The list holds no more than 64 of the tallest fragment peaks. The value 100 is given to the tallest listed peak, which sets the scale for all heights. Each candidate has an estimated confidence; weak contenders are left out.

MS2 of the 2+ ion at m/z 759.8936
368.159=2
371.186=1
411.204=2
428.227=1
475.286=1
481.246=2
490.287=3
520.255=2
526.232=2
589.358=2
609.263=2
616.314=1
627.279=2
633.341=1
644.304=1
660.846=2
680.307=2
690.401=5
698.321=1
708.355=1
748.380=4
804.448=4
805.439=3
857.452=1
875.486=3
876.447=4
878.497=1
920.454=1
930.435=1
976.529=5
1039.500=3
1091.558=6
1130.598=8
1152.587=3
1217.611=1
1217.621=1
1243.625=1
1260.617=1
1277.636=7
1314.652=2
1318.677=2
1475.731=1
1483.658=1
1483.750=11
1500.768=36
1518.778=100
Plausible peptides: {"QLWDTANTVK(+86.04)EK": "fairly high"}
Mass error: +0.0 ppm; Backbone bonds with an ion: 9 of 11; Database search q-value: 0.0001; Order taken from the database: Q1-L2, E11-K12
Ion assignments:
368.159=2 unknown
371.186=1 unknown
411.204=2 b(3)-NH3
428.227=1 b(3)
475.286=1 unknown
481.246=2 unknown
490.287=3 y(3)
520.255=2 unknown
526.232=2 b(4)-NH3
589.358=2 y(4)
609.263=2 unknown
616.314=1 unknown
627.279=2 b(5)-NH3
633.341=1 unknown
644.304=1 b(5)
660.846=2 unknown
680.307=2 unknown
690.401=5 y(5)
698.321=1 b(6)-NH3
708.355=1 unknown
748.380=4 unknown
804.448=4 y(6)
805.439=3 unknown
857.452=1 unknown
875.486=3 y(7)
876.447=4 unknown
878.497=1 unknown
920.454=1 unknown
930.435=1 b(8)
976.529=5 y(8)
1039.500=3 unknown
1091.558=6 y(9)
1130.598=8 unknown
1152.587=3 unknown
1217.611=1 unknown
1217.621=1 unknown
1243.625=1 b(10)
1260.617=1 y(10)-NH3
1277.636=7 y(10)
1314.652=2 unknown
1318.677=2 unknown
1475.731=1 unknown
1483.658=1 unknown
1483.750=11 unknown
1500.768=36 unknown
1518.778=100 precursor

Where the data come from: The analysed material came from Mus musculus. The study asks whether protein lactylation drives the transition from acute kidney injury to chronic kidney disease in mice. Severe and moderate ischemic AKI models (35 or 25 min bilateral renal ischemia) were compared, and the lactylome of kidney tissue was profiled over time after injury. Conditions of this sample: material: kidney. Enzymatic digestion was performed using trypsin. Spectrometer: timsTOF Pro. Peaks come from MaxQuant's processed lists, in which most multiply charged fragments are given as 1+.